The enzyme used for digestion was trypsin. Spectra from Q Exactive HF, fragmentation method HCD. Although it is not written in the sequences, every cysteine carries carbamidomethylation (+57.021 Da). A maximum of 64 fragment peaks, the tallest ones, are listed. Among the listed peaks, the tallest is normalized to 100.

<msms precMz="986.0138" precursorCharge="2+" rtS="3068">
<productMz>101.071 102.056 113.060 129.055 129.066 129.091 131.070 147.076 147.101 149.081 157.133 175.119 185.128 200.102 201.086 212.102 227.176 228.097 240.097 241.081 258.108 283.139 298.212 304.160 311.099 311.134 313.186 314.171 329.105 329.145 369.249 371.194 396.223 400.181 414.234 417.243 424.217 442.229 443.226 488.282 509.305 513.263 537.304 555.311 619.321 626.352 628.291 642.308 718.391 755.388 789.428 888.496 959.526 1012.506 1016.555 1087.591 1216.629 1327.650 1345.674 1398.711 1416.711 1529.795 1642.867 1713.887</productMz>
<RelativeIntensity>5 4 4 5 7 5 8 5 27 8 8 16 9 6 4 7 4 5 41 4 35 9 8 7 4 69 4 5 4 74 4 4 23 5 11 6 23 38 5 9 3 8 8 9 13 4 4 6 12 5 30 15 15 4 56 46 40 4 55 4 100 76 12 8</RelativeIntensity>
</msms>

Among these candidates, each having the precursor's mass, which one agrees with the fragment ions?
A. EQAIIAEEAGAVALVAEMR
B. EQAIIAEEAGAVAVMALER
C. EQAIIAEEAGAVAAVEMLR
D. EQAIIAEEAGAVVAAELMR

Candidate B, EQAIIAEEAGAVAVMALER.

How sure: near certain
Ions assigned: 175.119 y1 | 304.160 y2 | 417.243 y3 | 488.282 y4 | 619.321 y5 | 718.391 y6 | 789.428 y7 | 888.496 y8 | 959.526 y9 | 1016.555 y10 | 1087.591 y11 | 1216.629 y12 | 1345.674 y13 | 1416.711 y14 | 1529.795 y15 | 1642.867 y16 | 258.108 b2 | 329.145 b3 | 442.229 b4 | 555.311 b5 | 626.352 b6 | 755.388 b7 | 1327.650 y13-H2O | 1398.711 y14-H2O | 240.097 b2-H2O | 241.081 b2-NH3 | 311.134 b3-H2O | 424.217 b4-H2O | 537.304 b5-H2O | 102.056 a1 | 414.234 a4 | 129.066 int AG | 157.133 int AI-CO | 185.128 int AI | 200.102 int QA | 201.086 int AE | 227.176 int II | 298.212 int AII | 313.186 int QAI | 314.171 int IAE | 369.249 int AIIA | 101.071 Q immonium